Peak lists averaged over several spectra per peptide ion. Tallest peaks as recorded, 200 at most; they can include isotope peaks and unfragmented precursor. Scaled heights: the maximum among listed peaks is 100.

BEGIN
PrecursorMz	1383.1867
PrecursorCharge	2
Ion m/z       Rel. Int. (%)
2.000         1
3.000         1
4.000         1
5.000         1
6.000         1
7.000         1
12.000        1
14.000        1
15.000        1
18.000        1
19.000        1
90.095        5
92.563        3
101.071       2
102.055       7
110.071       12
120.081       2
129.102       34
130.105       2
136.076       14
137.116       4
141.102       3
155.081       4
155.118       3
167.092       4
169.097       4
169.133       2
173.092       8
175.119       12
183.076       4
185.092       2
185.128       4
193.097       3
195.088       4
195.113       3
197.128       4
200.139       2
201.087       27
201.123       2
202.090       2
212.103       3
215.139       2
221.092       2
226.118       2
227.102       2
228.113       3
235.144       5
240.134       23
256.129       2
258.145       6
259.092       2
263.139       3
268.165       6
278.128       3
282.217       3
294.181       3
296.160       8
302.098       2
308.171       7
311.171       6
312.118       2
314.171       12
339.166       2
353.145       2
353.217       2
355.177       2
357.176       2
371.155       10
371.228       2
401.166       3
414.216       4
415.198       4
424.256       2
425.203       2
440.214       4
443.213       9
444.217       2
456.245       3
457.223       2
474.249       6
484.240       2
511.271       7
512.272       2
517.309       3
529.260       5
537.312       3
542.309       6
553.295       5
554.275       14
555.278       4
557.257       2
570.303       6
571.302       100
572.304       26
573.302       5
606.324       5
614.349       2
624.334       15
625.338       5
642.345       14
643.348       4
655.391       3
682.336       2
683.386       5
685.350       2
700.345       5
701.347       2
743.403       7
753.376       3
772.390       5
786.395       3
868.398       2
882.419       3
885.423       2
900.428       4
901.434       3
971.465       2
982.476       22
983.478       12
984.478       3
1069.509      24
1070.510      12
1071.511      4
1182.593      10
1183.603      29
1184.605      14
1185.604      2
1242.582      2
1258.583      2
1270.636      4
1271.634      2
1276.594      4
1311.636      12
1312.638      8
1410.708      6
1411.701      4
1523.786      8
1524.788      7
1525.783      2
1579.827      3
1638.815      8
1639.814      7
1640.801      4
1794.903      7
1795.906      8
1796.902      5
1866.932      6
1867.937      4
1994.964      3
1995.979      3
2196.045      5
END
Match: EALEKAEEAGVDLVEISPNAEPPVCR (firm, 99%)
PTMs: none | Calculated mass: 2764.3589 Da | Matched intensity: 62% | Bond coverage: 19 of 25 | Protein's organism: Escherichia coli
Assigned peaks: 175.119 y1 | 278.128 y2 | 474.249 y4 | 700.345 y6 | 885.423 y8 | 982.476 y9 | 1069.509 y10 | 1182.593 y11 | 1311.636 y12 | 1410.708 y13 | 1523.786 y14 | 1638.815 y15 | 1794.903 y17 | 201.087 b2 | 314.171 b3 | 443.213 b4 | 571.302 b5 | 642.345 b6 | 900.428 b8 | 971.465 b9 | 1242.582 b12 | 456.245 y4-H2O | 457.223 y4-NH3 | 682.336 y6-H2O | 868.398 y8-NH3 | 183.076 b2-H2O | 296.160 b3-H2O | 425.203 b4-H2O | 553.295 b5-H2O | 624.334 b6-H2O | 753.376 b7-H2O | 882.419 b8-H2O | 102.055 a1 | 173.092 a2 | 614.349 a6 | 169.133 internal PV-CO | 185.092 internal SP | 185.128 internal AL | 195.113 internal PP | 197.128 internal PV | 200.139 internal KA | 201.123 internal IS | 212.103 internal PN | 227.102 internal EP | 240.134 internal EK-H2O | 258.145 internal EK | 259.092 internal EE | 294.181 internal PPV | 353.217 internal LEK-H2O | 357.176 internal EAGV | 371.228 internal LEK | 401.166 internal AEEA | 202.090 b2+i | 444.217 b4+i | 572.304 b5+i | 573.302 b5+2i | 625.338 b6-H2O+i | 643.348 b6+i | 701.347 y6+i | 901.434 b8+i | 983.478 y9+i | 984.478 y9+2i | 1070.510 y10+i | 1071.511 y10+2i | 1312.638 y12+i | 1411.701 y13+i | 1524.788 y14+i | 1525.783 y14+2i | 1639.814 y15+i | 1640.801 y15+2i | 1795.906 y17+i | 1796.902 y17+2i

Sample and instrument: The analysed material came from Escherichia coli. Spectra were acquired by HCD fragmentation.